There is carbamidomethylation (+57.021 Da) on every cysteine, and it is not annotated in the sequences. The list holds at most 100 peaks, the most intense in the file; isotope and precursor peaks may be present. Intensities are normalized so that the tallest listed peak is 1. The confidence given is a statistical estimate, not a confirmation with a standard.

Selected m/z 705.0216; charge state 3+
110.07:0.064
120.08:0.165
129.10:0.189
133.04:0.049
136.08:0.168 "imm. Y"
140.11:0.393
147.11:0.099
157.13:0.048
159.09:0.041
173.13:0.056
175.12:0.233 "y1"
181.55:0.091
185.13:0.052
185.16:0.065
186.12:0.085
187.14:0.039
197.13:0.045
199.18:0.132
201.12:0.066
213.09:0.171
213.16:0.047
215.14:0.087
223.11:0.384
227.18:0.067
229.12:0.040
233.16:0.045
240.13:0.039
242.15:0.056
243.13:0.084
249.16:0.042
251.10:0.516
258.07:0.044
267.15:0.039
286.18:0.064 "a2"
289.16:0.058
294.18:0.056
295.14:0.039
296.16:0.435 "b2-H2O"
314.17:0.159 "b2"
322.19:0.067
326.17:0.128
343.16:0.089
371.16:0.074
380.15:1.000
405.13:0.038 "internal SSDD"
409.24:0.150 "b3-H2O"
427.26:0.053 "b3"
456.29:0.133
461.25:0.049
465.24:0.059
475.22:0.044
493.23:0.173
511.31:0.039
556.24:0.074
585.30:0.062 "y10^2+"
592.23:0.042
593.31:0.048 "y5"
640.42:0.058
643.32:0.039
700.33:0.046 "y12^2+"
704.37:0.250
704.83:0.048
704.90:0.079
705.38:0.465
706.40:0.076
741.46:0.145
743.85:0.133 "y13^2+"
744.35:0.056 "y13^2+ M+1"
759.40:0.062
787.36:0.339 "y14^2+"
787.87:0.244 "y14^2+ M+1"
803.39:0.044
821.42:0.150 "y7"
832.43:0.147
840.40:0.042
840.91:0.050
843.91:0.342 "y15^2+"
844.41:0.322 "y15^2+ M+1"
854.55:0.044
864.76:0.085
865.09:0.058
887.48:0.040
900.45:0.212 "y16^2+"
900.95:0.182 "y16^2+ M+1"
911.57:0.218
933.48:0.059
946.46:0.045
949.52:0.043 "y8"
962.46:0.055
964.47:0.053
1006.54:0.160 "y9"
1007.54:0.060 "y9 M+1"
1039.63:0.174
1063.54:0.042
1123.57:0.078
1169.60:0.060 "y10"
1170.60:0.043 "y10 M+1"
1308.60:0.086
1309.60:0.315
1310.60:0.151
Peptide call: EK[Propionyl]ILSSDDYGKDLTSVMR
Confidence in the match: 0.90
Modifications: propionylation on K2
Chemical formula: C90H149N23O33S
Calculated mass: 2112.0409 Da
Intensity explained: 31%
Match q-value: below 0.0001
Species: Homo sapiens
Precursor neutral mass: 2112.043 Da

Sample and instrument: Organisms in this study: Escherichia coli and Homo sapiens. The study tests whether pre-fixing cells with 4% formaldehyde, optionally followed by Triton X-100 permeabilization, preserves cell structure and improves in situ protein labeling and crosslinking for crosslinking mass spectrometry. These runs are monovalent NHS-ester labeling experiments in A549 lung carcinoma cells, comparing live cells with formaldehyde-fixed and fixed plus permeabilized cells, to measure the percent of the proteome labeled. Recorded for this sample: strain: A549; material: cells; treatment: no fixation; dose: 1 mM labeling reagent; time: 30 min labeling; medium: Ham's F-12K with 10% FBS. The digest was prepared with trypsin. The peptide ions were fragmented by HCD; the mass spectrometer was Orbitrap Eclipse.